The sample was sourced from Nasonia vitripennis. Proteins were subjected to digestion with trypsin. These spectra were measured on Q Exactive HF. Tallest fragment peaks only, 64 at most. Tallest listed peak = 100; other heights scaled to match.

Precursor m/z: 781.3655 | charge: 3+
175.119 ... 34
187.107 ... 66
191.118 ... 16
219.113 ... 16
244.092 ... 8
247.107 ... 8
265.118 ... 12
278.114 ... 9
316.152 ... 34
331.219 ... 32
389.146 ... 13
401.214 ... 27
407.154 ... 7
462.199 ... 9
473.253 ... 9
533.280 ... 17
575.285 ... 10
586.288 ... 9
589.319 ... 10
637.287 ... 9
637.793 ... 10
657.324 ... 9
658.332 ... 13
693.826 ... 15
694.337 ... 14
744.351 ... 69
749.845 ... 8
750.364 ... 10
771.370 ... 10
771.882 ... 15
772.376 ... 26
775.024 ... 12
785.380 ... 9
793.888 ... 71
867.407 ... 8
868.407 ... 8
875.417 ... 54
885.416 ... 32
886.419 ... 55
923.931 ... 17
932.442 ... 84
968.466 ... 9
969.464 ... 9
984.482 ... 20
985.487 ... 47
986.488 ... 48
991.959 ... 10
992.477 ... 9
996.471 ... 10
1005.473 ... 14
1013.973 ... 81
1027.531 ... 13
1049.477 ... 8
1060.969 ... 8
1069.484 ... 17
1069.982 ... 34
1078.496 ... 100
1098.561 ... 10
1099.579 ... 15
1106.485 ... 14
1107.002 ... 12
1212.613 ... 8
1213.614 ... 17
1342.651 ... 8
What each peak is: y1 at 175.119, y2 at 331.219, y4 at 533.280, y8 at 985.487, y10^2 at 637.287, y11^2 at 693.826, y12^2 at 744.351, y13^2 at 793.888, y14^2 at 875.417, y15^2 at 932.442, y16^2 at 1013.973, y17^2 at 1078.496, b2 at 187.107, b3 at 316.152, y8-17 at 968.466, y13-17^2 at 785.380, y15-17^2 at 923.931, y16-17^2 at 1005.473, y17-18^2 at 1069.484, y17-17^2 at 1069.982, int. YN at 278.114, int. EYN-18 at 389.146, int. EYN at 407.154, y10^2 13C at 637.793, y8-17 13C at 969.464, y8 13C at 986.488
Best match: SVEYNYVTLQC(+57.02)HLSDSDRR
Probability: 0.99
Chemical formula: C98H152N30O35S
Calculated monoisotopic mass: 2341.0757 Da
Order not shown by the fragments: S1-V2, Q10-C11, H12-D15, S16-D17
Probably mixed in: AFENLVNNANAPER, charge 2, m/z 779.89; its peaks: b2 at 219.113, y3 at 401.214, b4 at 462.199, b5 at 575.285, y7 at 771.370, y8 at 885.416, y9 at 984.482